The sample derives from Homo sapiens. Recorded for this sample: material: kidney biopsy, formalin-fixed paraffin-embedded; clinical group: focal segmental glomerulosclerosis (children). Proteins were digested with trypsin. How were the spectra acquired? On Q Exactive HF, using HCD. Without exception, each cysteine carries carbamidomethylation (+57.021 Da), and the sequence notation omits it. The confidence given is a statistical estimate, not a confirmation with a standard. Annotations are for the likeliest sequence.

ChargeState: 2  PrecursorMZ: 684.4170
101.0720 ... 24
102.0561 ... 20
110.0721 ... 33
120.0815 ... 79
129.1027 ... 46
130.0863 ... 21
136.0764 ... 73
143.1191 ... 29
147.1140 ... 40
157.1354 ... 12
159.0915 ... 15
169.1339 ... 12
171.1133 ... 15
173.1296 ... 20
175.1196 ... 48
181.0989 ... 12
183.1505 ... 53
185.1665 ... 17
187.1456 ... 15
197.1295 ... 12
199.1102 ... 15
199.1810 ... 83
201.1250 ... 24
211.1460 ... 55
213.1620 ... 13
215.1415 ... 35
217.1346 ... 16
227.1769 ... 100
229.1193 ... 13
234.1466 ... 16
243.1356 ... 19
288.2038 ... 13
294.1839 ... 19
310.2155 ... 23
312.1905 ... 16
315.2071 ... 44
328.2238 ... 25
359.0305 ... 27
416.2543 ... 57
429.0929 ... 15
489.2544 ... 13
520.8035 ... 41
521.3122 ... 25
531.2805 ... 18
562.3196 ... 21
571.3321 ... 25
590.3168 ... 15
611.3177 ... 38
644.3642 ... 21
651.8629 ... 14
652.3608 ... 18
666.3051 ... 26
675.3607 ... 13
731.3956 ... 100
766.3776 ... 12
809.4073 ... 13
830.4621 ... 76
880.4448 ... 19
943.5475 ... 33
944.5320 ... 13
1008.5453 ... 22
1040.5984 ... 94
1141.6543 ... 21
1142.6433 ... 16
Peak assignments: -
ID: no reliable match